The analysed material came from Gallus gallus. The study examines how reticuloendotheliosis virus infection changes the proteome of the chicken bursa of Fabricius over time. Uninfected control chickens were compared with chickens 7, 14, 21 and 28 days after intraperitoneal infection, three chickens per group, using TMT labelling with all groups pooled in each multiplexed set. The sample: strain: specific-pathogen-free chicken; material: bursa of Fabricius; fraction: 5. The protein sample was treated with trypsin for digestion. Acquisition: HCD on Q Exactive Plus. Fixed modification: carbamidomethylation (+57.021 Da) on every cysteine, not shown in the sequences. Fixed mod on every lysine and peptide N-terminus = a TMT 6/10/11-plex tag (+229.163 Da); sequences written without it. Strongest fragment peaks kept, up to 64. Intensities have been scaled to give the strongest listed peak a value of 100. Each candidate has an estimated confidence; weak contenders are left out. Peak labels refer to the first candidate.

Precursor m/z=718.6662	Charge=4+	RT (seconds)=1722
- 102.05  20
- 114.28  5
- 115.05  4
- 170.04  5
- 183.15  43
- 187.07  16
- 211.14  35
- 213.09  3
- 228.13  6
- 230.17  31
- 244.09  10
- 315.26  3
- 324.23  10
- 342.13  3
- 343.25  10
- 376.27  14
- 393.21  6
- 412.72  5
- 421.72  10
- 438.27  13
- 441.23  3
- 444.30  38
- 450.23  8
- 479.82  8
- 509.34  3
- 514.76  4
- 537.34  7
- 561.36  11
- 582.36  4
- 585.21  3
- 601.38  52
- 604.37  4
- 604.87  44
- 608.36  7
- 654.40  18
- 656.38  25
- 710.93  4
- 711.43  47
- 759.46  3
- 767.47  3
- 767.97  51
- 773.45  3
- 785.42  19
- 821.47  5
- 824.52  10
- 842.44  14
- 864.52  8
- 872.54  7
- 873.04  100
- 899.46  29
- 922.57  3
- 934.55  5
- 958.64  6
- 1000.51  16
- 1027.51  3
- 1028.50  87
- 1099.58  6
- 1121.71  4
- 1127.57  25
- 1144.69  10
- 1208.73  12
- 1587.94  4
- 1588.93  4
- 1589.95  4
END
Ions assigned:
- 376.27: y1+ +K
- 601.38: y3+ +PQ
- 958.64: y4+ +K
- 479.82: y4++
- 1121.71: y5+ +Y
- 561.36: y5++
- 1208.73: y6+ +S
- 604.87: y6++
- 654.40: y7++ +V
- 711.43: y8++ +N
- 767.97: y9++ +L
- 824.52: y10++ +I
- 873.04: y11++ +P
- 582.36: y11+++
- 922.57: y12++ +V
- 343.25: b1+ +L
- 444.30: b2+ +T
- 656.38: b4+ +PD
- 785.42: b5+ +E
- 842.44: b6+ +G
- 899.46: b7+ +G
- 1028.50: b8+ +E
- 1127.57: b9+ +V
- 759.46: y9-NH3++
- 864.52: y11-NH3++
- 315.26: a1+
- 1000.51: a8+
- 1099.58: a9+
- 115.05: int GG
- 183.15: int PI-CO
- 187.07: int EG
- 211.14: int PI
- 213.09: int PD
- 228.13: int LN
- 244.09: int EGG
- 324.23: int PIL
- 342.13: int PDE
- 438.27: int PILN
- 537.34: int PILNV
- 585.21: int PDEGGE
- 608.36: int SYK
- 102.05: imm E
- 230.17: whole tag
Call: LTPDEGGEVPILNVSYKPQK (0.99)
PTMs: only the fixed ones; Calculated mass: 2870.6362 Da; Bonds covered: 17 of 19; Measured neutral mass: 2870.636 Da; Order not fixed by the main ion series: P3-D4, P18-Q19